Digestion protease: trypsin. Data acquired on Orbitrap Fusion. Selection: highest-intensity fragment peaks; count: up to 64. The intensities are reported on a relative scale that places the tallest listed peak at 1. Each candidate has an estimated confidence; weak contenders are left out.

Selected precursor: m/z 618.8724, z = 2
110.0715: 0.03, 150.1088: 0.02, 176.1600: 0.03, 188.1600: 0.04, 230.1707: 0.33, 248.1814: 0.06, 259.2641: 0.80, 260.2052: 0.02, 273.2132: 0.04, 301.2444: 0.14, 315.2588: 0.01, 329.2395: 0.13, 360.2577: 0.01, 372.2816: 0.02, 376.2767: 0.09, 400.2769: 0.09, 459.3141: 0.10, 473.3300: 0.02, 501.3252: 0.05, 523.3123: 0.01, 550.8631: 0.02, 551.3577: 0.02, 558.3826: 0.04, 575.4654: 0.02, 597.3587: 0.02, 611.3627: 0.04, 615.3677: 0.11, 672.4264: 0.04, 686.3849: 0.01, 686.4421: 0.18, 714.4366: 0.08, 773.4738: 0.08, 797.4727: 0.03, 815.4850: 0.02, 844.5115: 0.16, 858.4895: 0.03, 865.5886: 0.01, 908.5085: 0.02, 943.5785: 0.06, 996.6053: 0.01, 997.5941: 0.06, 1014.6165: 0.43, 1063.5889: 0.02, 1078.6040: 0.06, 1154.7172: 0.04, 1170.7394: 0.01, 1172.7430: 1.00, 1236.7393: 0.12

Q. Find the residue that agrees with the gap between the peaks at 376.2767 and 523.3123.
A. That is a gap of 147.0356, so it matches methionine (M) with oxidation (residue mass 147.0354).

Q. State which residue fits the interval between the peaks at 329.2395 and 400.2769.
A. Gap of 71.0374 observed, consistent with residue mass 71.0371 for alanine (A).

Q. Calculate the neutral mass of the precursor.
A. M = (m/z − 1.00728) × 2 = 1235.730 Da.

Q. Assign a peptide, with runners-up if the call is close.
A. (tmt)-VATNVM(ox)K(tmt) (99%)

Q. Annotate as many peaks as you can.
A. 230.17 cleaved tag, 301.24 a1, 329.24 b1, 372.28 a2, 376.28 y1, 400.28 b2, 459.31 y2-CH4SO, 473.33 a3, 501.33 b3, 523.31 y2, 558.38 y3-CH4SO, 597.36 b4-H2O, 615.37 b4, 672.43 y4-CH4SO, 686.44 a5, 714.44 b5, 773.47 y5-CH4SO, 797.47 b6-CH4SO, 844.51 y6-CH4SO, 908.51 y6, 1236.74 prec

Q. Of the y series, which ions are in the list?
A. y1, y2 and y6.